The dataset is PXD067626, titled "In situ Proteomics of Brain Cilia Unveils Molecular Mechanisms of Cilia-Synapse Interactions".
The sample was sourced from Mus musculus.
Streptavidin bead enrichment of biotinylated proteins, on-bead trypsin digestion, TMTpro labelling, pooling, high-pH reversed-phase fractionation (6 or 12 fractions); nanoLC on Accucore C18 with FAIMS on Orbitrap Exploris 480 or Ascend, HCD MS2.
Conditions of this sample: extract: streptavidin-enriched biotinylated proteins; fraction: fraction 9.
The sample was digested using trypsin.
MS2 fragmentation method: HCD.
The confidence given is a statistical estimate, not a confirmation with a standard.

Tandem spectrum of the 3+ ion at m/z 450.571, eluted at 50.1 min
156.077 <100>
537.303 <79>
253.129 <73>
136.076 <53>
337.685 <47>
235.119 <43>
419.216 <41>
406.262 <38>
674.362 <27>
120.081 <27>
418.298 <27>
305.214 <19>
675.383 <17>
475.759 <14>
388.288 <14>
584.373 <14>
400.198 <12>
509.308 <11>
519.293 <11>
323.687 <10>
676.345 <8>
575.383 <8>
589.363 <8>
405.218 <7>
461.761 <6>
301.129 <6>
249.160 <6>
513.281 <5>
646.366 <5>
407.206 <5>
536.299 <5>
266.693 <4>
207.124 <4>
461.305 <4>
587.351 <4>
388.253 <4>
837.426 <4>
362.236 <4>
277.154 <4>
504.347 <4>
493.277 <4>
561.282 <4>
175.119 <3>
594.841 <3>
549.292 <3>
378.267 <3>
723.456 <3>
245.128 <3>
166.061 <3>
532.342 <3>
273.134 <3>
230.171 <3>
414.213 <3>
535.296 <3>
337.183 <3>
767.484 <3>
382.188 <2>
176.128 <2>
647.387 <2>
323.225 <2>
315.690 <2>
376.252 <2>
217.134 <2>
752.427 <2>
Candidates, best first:
#1 (tmtpro)-TMHYIFPH (99%)
Molecular formula: C58[13C]7H93N13[15N]2O14S; Calculated mass: 1348.6923 Da; Precursor neutral mass: 1348.691 Da; Stretches of unproven order: none
Explained peaks:
156.077 <100> y1
537.303 <79> b2
253.129 <73> y2
136.076 <53> immonium Y
337.685 <47> b3(2+)
235.119 <43> y2-H2O
419.216 <41> b4(2+)
406.262 <38> b1
674.362 <27> b3
120.081 <27> immonium F
418.298 <27> n/a
305.214 <19> intact tag
675.383 <17> n/a
475.759 <14> b5(2+)
388.288 <14> n/a
584.373 <14> n/a
400.198 <12> y3
509.308 <11> a2
519.293 <11> b2-H2O
323.687 <10> n/a
676.345 <8> y5
575.383 <8> n/a
589.363 <8> n/a
405.218 <7> n/a
461.761 <6> n/a
301.129 <6> int HY
249.160 <6> int YI-CO
513.281 <5> y4
646.366 <5> a3
407.206 <5> y6(2+)
536.299 <5> n/a
266.693 <4> n/a
207.124 <4> n/a
461.305 <4> n/a
587.351 <4> n/a
388.253 <4> n/a
837.426 <4> b4
362.236 <4> n/a
277.154 <4> int YI
504.347 <4> n/a
493.277 <4> n/a
561.282 <4> int HYIF
175.119 <3> n/a
594.841 <3> n/a
549.292 <3> b6(2+)
378.267 <3> a1
723.456 <3> n/a
245.128 <3> int FP
166.061 <3> n/a
532.342 <3> n/a
273.134 <3> int HY-CO
230.171 <3> n/a
414.213 <3> int HYI
535.296 <3> n/a
337.183 <3> n/a
767.484 <3> n/a
382.188 <2> y3-H2O
176.128 <2> n/a
647.387 <2> n/a
323.225 <2> n/a
315.690 <2> n/a
376.252 <2> n/a
217.134 <2> int FP-CO
752.427 <2> n/a